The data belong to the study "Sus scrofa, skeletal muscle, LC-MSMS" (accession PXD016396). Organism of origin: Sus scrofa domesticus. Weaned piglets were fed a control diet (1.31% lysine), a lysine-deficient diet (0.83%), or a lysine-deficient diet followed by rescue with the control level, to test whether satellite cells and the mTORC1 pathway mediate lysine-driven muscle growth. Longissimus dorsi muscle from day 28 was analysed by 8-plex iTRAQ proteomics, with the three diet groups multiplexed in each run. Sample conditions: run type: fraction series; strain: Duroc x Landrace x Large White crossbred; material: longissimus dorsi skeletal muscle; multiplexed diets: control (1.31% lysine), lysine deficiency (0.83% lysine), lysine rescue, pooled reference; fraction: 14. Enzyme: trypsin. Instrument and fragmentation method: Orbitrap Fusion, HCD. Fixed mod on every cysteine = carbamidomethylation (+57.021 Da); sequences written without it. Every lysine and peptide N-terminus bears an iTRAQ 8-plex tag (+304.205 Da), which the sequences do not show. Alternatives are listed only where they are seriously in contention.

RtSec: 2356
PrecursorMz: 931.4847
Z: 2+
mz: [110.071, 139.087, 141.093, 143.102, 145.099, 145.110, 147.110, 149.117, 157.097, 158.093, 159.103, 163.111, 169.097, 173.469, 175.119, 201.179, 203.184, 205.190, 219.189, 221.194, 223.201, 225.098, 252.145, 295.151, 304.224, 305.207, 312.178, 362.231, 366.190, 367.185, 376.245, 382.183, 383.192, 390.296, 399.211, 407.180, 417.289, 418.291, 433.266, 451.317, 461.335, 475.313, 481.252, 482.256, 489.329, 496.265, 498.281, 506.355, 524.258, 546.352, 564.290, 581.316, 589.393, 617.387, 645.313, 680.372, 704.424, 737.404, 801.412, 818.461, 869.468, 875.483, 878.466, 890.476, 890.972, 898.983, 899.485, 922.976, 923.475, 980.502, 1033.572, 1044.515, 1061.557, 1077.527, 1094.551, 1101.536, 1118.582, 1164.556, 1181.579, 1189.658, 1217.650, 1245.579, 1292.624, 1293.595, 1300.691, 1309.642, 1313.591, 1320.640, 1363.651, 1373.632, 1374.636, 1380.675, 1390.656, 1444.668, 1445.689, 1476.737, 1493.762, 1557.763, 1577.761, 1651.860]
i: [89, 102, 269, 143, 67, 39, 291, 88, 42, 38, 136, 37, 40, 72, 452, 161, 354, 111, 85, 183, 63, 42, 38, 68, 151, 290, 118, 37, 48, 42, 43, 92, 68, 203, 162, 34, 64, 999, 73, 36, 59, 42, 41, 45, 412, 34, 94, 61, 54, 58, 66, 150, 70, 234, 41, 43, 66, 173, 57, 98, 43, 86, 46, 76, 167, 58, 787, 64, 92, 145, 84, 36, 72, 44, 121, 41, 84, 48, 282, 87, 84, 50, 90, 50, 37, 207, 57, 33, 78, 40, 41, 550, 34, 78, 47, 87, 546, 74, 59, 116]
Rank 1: LAQSNGWGVM[Oxidation]VSHR
Confidence in the match: 99%
Mods: oxidation on M10
Molecular formula: C73[13C]7H128N25[15N]O23S
Bonds covered: 13 of 13
Measured neutral mass: 1860.955 Da
Peaks accounted for:
mz,ion
418.291,b1
899.485,parent-64^2
1380.675,y13-64
175.119,y1
489.329,b2
1181.579,y11-64
617.387,b3
1309.642,y12-64
390.296,a1
737.404,y7-64
399.211,y3
581.316,y5-64
980.502,y9-64
1094.551,y10-64
312.178,y2
818.461,b5
498.281,y4
923.475,y8-64
382.183,y3-17
110.071,imm(H)
1189.658,a9
875.483,b6
1033.572,a7
1217.650,b9
1118.582,b8
1444.668,y13
1061.557,b7
589.393,a3
295.151,y2-17
704.424,b4
922.976,parent-17^2
461.335,a2
801.412,y7
1245.579,y11
481.252,y4-17
645.313,y5
1374.636,y12 isotope
1373.632,y12
158.093,y1-17
1300.691,b10-64
1044.515,y9